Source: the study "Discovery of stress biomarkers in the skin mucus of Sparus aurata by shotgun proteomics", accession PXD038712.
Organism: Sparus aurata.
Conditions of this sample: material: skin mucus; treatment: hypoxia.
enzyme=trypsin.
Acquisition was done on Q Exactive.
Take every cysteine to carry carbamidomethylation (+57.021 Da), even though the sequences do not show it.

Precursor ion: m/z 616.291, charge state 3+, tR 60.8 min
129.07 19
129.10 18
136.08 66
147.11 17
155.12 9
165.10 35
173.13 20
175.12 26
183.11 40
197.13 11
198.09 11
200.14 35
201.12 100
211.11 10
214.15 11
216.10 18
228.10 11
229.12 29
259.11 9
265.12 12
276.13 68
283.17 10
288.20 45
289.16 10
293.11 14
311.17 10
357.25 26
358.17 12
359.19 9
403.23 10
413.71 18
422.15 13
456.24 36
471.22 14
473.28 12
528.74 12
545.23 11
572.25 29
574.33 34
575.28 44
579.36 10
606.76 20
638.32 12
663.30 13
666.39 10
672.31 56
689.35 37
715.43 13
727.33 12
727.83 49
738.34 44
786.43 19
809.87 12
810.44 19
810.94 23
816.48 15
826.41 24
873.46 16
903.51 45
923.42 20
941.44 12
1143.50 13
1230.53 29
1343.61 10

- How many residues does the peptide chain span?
  Residue count: 16.

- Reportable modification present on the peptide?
  Nope.

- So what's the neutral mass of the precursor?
  Result 1845.851 Da; calc: (m/z − 1.00728) × 3.

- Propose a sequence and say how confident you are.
  EVFQISSDDHDTAINR [99%]

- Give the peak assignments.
  175.12 [y1] | 201.12 [a2] | 211.11 [b2-H2O] | 229.12 [b2] | 276.13 [int FQ] | 289.16 [y2] | 358.17 [b3-H2O] | 413.71 [y7²⁺] | 471.22 [y8²⁺] | 473.28 [y4] | 528.74 [y9²⁺] | 572.25 [y10²⁺] | 574.33 [y5] | 606.76 [y11-H2O²⁺] | 663.30 [y12-H2O²⁺] | 672.31 [y12²⁺] | 689.35 [y6] | 727.33 [y13-H2O²⁺] | 727.83 [y13-NH3²⁺] | 809.87 [y14²⁺] | 826.41 [y7] | 941.44 [y8] | 1143.50 [y10] | 1230.53 [y11] | 1343.61 [y12]

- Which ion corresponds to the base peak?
  m/z 201.12 corresponds to a2, i.e. the first 2 residues (EV), charge 1+, minus CO.

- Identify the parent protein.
  DCC-interacting protein 13-alpha (APPL1, A0A671X9V0), residues 131 to 146.

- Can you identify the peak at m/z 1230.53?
  m/z 1230.53 is assigned as y11, that is, the last 11 residues (SSDDHDTAINR), charge 1+.